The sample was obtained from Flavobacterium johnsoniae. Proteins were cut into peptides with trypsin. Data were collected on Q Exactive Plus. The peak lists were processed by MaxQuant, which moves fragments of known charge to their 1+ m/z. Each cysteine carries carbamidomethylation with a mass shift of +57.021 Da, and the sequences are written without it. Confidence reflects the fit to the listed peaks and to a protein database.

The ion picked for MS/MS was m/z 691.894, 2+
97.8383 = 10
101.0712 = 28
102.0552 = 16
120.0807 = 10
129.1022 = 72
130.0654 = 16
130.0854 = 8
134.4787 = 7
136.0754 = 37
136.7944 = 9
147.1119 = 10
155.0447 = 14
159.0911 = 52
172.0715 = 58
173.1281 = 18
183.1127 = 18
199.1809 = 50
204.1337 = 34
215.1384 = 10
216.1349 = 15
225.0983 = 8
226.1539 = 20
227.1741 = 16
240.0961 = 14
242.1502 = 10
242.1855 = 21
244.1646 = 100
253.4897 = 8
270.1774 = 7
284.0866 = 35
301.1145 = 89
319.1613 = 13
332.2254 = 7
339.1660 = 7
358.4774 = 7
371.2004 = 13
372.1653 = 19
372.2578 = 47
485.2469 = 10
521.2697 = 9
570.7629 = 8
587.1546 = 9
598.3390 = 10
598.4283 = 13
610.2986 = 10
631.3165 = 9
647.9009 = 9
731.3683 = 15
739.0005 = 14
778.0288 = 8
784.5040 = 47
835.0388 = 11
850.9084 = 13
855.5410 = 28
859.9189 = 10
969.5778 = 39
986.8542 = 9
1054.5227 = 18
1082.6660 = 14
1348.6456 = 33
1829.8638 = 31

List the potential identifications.
GNELNAWILKPK
Certainty: 99%

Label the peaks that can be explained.
102.0552 immonium E
129.1022 y_1-H2O
130.0854 y_1-NH3
147.1119 y_1
155.0447 b_2-NH3
159.0911 immonium W
172.0715 b_2
199.1809 internal-IL-CO
226.1539 y_2-H2O
227.1741 internal-IL
242.1855 internal-LK
244.1646 y_2
284.0866 b_3-NH3
301.1145 b_3
372.1653 internal-NAW
372.2578 y_3
485.2469 internal-LNAW
598.4283 y_5
784.5040 y_6
855.5410 y_7
969.5778 y_8
1082.6660 y_9

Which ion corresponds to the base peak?
The identity of the m/z 244.1646 peak is y_2: the last 2 residues (PK), charge 1+.

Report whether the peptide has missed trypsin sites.
Missed cleavages: none.

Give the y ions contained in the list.
y1, y2, y3, y5, y6, y7, y8 and y9.

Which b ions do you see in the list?
b2 and b3.